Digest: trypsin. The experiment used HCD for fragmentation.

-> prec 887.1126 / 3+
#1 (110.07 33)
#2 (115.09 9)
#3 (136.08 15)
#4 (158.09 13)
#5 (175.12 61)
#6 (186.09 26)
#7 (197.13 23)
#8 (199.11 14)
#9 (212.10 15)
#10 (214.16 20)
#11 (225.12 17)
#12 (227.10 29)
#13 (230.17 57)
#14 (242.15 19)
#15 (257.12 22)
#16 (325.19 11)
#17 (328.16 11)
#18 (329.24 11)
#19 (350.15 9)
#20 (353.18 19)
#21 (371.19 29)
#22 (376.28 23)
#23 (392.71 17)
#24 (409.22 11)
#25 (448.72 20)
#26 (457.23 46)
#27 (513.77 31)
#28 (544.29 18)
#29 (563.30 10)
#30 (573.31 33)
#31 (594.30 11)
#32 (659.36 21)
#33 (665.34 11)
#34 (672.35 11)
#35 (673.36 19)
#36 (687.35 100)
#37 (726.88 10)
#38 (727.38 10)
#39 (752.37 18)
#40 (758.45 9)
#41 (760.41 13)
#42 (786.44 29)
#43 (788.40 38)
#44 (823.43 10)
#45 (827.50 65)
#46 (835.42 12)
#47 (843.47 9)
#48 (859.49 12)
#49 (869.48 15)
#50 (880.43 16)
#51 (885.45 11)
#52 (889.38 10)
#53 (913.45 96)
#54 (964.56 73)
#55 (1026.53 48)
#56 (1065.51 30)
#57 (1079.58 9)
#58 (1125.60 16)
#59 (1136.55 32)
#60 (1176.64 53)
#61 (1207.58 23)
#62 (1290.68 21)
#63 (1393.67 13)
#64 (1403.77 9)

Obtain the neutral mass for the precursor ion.
The calculation (m/z − 1.00728) × 3 returns 2658.316 Da.

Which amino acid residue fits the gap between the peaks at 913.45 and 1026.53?
With a residue mass of 113.08, leucine or isoleucine (L/I) matches the gap of 113.08.

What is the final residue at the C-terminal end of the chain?
R, that is, arginine.

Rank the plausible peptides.
(+229.16)-VEDNPELVAANAAAGQQSAGQYAR
Est. probability: 99%
Lower-ranked matches: n/a

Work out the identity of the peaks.
mz,ion
136.08,imm(Y)
158.09,y1-NH3
175.12,y1
230.17,tag ion
242.15,internal VAA
257.12,internal AAN
328.16,internal AANA
329.24,b1
409.22,y3
573.31,b3
594.30,y5
659.36,a4
665.34,y6
687.35,b4
752.37,y7
880.43,y8
885.45,a6
913.45,b6
1026.53,b7
1065.51,y10
1125.60,b8
1136.55,y11
1207.58,y12

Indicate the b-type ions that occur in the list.
b1, b3, b4, b6, b7 and b8.